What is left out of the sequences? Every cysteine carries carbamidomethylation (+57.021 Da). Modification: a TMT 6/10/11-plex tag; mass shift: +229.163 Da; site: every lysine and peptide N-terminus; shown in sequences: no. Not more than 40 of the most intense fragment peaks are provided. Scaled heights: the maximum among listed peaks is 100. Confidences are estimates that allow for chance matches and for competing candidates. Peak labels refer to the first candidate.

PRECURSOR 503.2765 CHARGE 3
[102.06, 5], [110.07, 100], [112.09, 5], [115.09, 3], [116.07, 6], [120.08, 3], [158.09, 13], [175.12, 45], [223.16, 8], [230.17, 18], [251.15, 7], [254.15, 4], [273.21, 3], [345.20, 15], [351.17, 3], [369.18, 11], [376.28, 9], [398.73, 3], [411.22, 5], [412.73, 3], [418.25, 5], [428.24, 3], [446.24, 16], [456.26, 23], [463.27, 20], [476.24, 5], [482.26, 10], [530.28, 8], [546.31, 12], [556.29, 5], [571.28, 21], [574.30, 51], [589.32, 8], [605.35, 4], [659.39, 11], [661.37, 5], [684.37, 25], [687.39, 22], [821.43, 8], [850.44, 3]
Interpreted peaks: y1 +R (175.12) | y4 +D[Dehydrated]AL (456.26) | y5 +D (571.28) | y6 +L (684.37) | y7 +H (821.43) | y7 2+ (411.22) | b1 +D (345.20) | b2 +T (446.24) | b3 +Q (574.30) | b4 +L (687.39) | b5 2+ +H (412.73) | y1-NH3 (158.09) | b2-H2O (428.24) | b3-H2O (556.29) | a2 (418.25) | a3 (546.31) | a4 (659.39) | LH-CO internal (223.16) | LH internal (251.15) | imm H (110.07) | imm R-NH3 (112.09) | intact tag (230.17)
Best hit: DTQLHLDD[Dehydrated]ALR
Estimated confidence: good
Alternatives: n/a
Elemental formula: C62[13C]4H107N18[15N]O21; Precursor mass error: +5.5 ppm; Bonds covered: 8 of 10; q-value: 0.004; Observed mass: 1506.808 Da; Order not shown by the fragments: D8-L10

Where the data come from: Sample from Mus musculus. The sample: strain: C57BL/6 background; material: tibialis anterior muscle; health: mixed: healthy and Duchenne muscular dystrophy models; time: 16 weeks of age; multiplexed genotypes: wild type, mdx, mdx52 (3 mice each); fraction: IEF fraction 35. Enzyme used for proteolysis: trypsin. Instrument: Q Exactive, HCD.